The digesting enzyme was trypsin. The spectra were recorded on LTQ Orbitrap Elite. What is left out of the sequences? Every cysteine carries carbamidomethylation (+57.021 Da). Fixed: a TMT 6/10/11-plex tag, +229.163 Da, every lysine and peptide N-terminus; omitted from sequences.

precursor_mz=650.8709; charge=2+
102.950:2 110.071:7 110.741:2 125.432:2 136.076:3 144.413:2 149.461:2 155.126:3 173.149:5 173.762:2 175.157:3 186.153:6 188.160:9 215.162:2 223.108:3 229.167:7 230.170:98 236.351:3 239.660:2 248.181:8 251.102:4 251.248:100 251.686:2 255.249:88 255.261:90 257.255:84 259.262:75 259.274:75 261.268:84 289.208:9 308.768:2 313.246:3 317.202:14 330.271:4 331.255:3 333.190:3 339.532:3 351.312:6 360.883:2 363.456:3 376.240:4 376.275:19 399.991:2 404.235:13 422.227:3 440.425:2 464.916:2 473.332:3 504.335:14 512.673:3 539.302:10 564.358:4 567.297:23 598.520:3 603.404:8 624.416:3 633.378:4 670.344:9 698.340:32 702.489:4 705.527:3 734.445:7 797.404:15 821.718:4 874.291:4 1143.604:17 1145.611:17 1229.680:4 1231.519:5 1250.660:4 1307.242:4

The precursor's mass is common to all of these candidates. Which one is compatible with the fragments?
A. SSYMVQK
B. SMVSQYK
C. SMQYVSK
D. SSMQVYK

SSYMVQK, option A.

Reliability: confident
Identified fragments:
y1: 376.275
y2: 504.335
y3: 603.404
y4: 734.445
b1: 317.202
b2: 404.235
b3: 567.297
b4: 698.340
b5: 797.404
a1: 289.208
a2: 376.240
a3: 539.302
a4: 670.344
imm Y: 136.076
whole tag: 230.170